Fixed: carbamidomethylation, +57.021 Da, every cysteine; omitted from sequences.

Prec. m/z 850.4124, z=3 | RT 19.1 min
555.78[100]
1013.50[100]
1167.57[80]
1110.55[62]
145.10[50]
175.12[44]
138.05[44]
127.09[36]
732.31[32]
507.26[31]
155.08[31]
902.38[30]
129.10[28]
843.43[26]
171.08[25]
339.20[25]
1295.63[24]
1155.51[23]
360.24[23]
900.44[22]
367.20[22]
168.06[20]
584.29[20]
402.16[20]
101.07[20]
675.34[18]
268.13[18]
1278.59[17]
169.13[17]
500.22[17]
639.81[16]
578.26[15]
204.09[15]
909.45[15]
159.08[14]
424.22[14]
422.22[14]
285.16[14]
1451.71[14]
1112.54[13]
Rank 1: none found

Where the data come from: Biological source: Homo sapiens. The sample: material: normal palmar fascia explant tissue; clinical group: normal (carpal tunnel surgery control). Proteolysis: trypsin. Data acquired on Q Exactive.